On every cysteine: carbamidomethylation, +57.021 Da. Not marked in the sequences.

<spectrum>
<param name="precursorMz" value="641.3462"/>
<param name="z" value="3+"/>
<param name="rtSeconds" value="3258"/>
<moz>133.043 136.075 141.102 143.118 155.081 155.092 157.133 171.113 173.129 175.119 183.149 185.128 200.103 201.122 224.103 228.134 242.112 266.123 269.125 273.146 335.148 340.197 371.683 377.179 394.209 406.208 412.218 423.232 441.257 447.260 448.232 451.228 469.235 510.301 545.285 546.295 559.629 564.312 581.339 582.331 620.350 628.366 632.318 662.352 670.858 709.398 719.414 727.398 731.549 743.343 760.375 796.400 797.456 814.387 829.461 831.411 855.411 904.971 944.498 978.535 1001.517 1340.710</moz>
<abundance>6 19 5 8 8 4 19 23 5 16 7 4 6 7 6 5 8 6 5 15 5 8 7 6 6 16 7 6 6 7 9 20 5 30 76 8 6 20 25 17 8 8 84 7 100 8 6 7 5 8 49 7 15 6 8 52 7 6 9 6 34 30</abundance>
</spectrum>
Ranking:
  LGGPGSLPK[GG]GLAQSPLCR (confidence 99%)
Modified residues: a diglycine remnant of ubiquitin on K9
Elemental formula: C82H140N26O25S
Calculated mass: 1921.0204 Da
Error: -1.9 ppm
Intensity explained: 79%
Bond coverage: 14 of 17
Protein match: Leucine-rich repeat-containing protein 58 (Lrrc58, Q3UGP9)
Position in protein: 98-115
Stretches of unproven order: P4-S6, P8-K9
Ion assignments:
y1	175.119
y2	335.148
y3	448.232
y4	545.285
y4^2+	273.146
y5	632.318
y6	760.375
y7	831.411
y8	944.498
y9	1001.517
y11	1340.710
y11^2+	670.858
y12^2+	727.398
y17^2+	904.971
b2	171.113
b3	228.134
b6	469.235
b10	978.535
y6-NH3	743.343
y6-H2O^2+	371.683
y7-NH3	814.387
b6-H2O	451.228
b7-H2O	564.312
a2	143.118
int(GP)	155.081
int(LA-CO)	157.133
int(SL-CO)	173.129
int(LA)	185.128
int(AQ)	200.103
int(SL)	201.122
int(PGS-H2O)	224.103
int(PGS)	242.112
int(GGPG)	269.125
int(PK[GG])	340.197
int(LPK[GG]G)	510.301
int(PK[GG]GLA)	581.339
int(PK[GG]GLAQ)	709.398
immonium C(cam)	133.043

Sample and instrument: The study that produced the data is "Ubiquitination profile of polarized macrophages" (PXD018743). Source organism: Mus musculus. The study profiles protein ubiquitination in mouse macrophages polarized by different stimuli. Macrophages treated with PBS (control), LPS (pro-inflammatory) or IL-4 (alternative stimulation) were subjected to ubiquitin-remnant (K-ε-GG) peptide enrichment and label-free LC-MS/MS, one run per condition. The protease used was trypsin. Acquisition: HCD on Q Exactive.